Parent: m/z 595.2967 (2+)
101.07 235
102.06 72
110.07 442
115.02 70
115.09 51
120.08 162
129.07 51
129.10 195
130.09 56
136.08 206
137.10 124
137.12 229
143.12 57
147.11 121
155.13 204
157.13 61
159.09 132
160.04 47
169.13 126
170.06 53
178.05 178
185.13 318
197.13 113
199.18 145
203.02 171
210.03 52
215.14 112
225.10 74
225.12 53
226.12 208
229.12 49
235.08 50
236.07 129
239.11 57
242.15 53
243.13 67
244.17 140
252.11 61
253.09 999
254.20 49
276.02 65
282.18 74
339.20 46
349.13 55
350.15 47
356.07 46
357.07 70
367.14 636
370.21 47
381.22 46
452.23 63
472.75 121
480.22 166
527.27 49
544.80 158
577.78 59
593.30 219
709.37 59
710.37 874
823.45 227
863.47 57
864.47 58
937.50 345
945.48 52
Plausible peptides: {"DHNIPGELER(+10.01)": "medium"}
What each peak is:
- y1+, 185.13
- y6+, 710.37
- y7+, 823.45
- y8+, 937.50
- b2+, 253.09
- b3+, 367.14
- b4+, 480.22
- b2-H2O+, 235.08
- b3-H2O+, 349.13
- a2+, 225.10
- a4+, 452.23
- int EL-CO, 215.14
- int EL-H2O, 225.12
- int EL, 243.13
- int HN, 252.11
- immonium E, 102.06
- immonium H, 110.07

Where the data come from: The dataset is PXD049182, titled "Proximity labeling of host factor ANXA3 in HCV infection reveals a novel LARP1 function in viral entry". Proteins were digested with trypsin. Instrument: Q Exactive; fragmentation: HCD.